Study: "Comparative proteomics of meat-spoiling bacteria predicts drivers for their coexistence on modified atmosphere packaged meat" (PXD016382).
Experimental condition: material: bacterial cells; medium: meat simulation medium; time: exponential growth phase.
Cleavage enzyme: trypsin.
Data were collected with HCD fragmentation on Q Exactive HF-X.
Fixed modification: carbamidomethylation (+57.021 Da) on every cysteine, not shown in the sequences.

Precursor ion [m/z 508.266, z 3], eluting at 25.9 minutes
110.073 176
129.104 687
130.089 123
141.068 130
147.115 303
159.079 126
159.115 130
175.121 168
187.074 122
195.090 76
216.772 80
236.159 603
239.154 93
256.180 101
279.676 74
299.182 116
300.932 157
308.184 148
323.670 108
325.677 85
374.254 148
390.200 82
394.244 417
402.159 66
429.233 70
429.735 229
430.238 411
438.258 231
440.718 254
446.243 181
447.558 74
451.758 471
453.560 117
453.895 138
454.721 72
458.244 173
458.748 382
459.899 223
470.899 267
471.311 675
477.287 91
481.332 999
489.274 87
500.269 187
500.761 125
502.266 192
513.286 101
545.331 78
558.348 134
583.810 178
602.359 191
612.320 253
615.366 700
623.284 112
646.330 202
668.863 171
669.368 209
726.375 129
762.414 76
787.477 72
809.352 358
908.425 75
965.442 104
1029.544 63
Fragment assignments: nothing assigned
Proposed sequence: unassigned